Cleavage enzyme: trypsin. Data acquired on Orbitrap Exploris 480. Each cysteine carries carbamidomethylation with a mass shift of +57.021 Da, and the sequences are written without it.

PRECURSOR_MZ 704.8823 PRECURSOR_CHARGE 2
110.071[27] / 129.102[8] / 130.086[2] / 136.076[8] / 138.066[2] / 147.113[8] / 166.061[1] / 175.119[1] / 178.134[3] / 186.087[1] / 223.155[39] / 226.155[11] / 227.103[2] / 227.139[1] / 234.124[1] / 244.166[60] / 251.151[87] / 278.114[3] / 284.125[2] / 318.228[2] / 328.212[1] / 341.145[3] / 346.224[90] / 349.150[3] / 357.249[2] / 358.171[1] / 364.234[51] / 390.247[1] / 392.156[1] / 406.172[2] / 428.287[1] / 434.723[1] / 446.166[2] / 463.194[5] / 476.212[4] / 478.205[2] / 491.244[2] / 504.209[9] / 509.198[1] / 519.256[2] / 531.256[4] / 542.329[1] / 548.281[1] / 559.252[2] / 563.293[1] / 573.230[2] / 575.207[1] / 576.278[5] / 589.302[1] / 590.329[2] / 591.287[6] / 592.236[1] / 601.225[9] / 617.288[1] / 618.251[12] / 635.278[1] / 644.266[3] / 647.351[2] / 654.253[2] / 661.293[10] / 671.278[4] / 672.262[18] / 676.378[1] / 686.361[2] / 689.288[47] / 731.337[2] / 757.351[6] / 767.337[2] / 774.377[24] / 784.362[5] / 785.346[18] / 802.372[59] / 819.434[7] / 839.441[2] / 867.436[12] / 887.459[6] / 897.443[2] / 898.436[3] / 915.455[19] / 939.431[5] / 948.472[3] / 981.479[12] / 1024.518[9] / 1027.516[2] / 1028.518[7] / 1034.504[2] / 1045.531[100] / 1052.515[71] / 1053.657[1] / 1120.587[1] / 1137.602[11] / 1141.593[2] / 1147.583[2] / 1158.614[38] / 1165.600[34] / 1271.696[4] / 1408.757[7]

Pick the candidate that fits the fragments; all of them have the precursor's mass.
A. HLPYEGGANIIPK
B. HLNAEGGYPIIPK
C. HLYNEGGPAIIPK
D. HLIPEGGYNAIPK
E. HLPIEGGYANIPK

Selected: D, HLIPEGGYNAIPK. Matching the b and y ions to the spectrum gives 10 for A, 9 for B, 9 for C, 19 for D and 14 for E.

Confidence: 0.99
Fragment annotation:
1045.53 y10
346.22 b3-18
251.15 b2
1052.52 b10
244.17 y2
364.23 b3
223.16 a2
1158.61 y11
1165.60 b11
110.07 imm(H)
981.48 b9
867.44 b8
618.25 int. PEGGYN
1137.60 a11
226.16 y2-18
1024.52 a10
504.21 int. PEGGY
147.11 y1
129.10 y1-18
136.08 imm(Y)
1408.76 parent
819.43 y8
1271.70 y12
349.15 int. YNA
278.11 int. YN
948.47 y9
341.15 int. PEGG
590.33 b5
1141.59 y11-17
227.10 int. PE
839.44 a8
406.17 int. GYNA
1147.58 b11-18
284.13 int. PEG
1034.50 b10-18
357.25 y3
686.36 b7-18
491.24 b9^2+
647.35 b6
130.09 y1-17
1027.52 y10-18
428.29 y4
542.33 y5
227.14 y2-17
392.16 int. GGYN
186.09 int. NA